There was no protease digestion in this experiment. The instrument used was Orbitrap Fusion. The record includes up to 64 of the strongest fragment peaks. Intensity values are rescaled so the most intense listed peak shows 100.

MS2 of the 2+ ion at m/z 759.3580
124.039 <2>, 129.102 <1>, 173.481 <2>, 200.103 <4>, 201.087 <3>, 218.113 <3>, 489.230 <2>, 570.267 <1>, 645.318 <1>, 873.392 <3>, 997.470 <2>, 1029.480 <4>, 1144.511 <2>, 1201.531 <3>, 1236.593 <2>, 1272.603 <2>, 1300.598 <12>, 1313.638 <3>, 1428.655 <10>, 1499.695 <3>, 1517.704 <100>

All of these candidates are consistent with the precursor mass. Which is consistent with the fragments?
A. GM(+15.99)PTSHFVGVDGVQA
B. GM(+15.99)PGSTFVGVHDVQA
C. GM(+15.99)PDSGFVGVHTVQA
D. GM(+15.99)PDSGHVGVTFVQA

GM(+15.99)PTSHFVGVDGVQA, labeled A. b and y ions that find a matching peak: 10 for A, 5 for B, 5 for C and 5 for D.

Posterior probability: 99%
Peak labels:
218.113  y2
489.230  y5
645.318  y7
1313.638  y13
873.392  b8
1029.480  b10
1144.511  b11
1201.531  b12
1300.598  b13
1428.655  b14
200.103  y2-H2O
201.087  y2-NH3
1236.593  b13-CH4SO
1272.603  a13
1517.704  parent
570.267  internal PTSHF